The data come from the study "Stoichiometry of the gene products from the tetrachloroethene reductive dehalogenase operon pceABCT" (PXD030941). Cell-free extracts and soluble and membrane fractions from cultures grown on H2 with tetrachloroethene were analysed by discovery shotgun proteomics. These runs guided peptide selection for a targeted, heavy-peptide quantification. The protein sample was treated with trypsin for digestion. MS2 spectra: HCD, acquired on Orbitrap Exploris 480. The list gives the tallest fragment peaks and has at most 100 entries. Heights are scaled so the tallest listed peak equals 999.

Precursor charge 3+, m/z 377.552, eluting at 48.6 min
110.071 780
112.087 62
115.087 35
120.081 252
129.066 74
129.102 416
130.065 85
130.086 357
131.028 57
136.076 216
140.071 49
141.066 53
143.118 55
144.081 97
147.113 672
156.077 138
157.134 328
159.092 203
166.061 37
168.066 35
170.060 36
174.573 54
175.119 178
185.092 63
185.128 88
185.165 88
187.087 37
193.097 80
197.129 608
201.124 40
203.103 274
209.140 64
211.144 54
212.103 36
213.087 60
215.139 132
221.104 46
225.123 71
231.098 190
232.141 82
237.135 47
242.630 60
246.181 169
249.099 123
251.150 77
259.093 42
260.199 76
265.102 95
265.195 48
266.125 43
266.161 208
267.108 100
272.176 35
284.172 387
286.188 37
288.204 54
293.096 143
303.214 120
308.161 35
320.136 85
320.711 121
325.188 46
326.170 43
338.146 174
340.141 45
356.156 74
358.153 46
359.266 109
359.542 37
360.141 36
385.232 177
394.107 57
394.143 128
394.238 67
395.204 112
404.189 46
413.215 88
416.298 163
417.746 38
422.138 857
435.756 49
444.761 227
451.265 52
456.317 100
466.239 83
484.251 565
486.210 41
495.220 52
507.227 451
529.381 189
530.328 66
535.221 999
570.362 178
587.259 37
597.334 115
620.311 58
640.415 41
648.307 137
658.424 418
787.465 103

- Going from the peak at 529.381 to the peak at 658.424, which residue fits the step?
  Spacing 129.043 -> glutamate (E), residue mass 129.043.

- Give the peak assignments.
  y1 147.113; y5 658.424; y1-H2O 129.102; y1-NH3 130.086; y7^2 444.761; y4 529.381; y6-H2O^2 385.232; y3 416.298; a2 215.139; y5-H2O^2 320.711; y2 303.214; y6 787.465; b2-H2O 225.123; y6^2 394.238; imm. R-NH3 112.087; y7-H2O^2 435.756; y4^2 265.195; b3-H2O 326.170; y5-H2O 640.415; y2-NH3 286.188; int. TEE 360.141

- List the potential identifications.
  1. ELTEELIRK (0.99)

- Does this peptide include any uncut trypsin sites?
  1 missed: after R8.

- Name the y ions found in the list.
  y1, y2, y3, y4, y5, y6 and y7.

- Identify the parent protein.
  PceT protein (pceT, Q6EXA6), residues 139 to 147; the same sequence is also encoded elsewhere (other genes: 2).